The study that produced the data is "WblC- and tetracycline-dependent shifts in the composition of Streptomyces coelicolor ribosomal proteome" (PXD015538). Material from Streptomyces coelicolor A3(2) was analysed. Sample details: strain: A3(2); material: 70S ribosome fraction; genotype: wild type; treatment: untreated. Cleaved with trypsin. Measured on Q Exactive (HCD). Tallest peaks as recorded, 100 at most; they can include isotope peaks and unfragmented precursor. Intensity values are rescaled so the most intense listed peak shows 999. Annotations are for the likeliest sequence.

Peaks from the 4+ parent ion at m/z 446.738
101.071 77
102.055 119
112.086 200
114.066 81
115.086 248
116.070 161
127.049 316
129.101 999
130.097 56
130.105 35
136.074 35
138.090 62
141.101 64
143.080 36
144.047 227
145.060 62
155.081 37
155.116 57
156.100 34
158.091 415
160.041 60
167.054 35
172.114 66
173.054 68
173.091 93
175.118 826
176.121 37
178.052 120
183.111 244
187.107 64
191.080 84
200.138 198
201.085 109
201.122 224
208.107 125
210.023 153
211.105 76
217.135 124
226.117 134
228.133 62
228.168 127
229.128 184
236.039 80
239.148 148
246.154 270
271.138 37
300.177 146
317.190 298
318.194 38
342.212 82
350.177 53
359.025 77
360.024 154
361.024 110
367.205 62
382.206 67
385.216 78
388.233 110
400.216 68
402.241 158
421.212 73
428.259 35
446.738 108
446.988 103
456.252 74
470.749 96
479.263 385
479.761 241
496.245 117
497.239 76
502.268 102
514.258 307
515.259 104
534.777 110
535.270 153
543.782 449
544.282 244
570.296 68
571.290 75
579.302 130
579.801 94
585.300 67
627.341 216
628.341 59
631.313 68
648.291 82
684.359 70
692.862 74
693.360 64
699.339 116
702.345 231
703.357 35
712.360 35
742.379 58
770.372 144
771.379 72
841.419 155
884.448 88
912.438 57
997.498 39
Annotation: 175.118 (y1), 246.154 (y2), 317.190 (y3), 388.233 (y4), 502.268 (y5), 631.313 (y6), 702.345 (y7), 479.263 (y9++), 543.782 (y10++), 579.302 (y11++), 692.862 (y13++), 173.054 (b2), 400.216 (b4), 514.258 (b5), 627.341 (b6), 385.216 (b11+++), 158.091 (y1-NH3), 229.128 (y2-NH3), 841.419 (y8-NH3), 421.212 (y8-NH3++), 470.749 (y9-NH3++), 534.777 (y10-H2O++), 535.270 (y10-NH3++), 570.296 (y11-H2O++), 684.359 (y13-NH3++), 382.206 (b4-H2O), 496.245 (b5-H2O), 145.060 (a2), 446.738 (precursor++++), 115.086 (internal-AA-CO), 143.080 (internal-AA), 173.091 (internal-AE-CO), 200.138 (internal-NI-CO), 201.085 (internal-AE), 228.133 (internal-NI), 228.168 (internal-VK), 342.212 (internal-VKN), 456.252 (internal-AEVR), 102.055 (E immonium), 112.086 (R-NH3 immonium), 176.121 (y1 isotope), 318.194 (y3 isotope), 446.988 (precursor++++ isotope), 479.761 (y9++ isotope), 515.259 (b5 isotope), 544.282 (y10++ isotope), 579.801 (y11++ isotope), 628.341 (b6 isotope), 693.360 (y13++ isotope)
ID: GDVKNIAEVRAENAAAR
Assignment confidence: almost certain
Could also be: nothing close
Modifications: none | Formula: C73H126N26O26 | Monoisotopic mass: 1782.9337 Da | Matched intensity: 57% | Bond coverage: 13 of 16 | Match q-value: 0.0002 | From protein: Small ribosomal subunit protein uS3 (rpsC, Q9L0D4) | Protein positions: 204-220 | Taxon: Streptomyces coelicolor | Precursor neutral mass: 1782.923 Da | Stretches of unproven order: G1-D2, V3-K4, V9-R10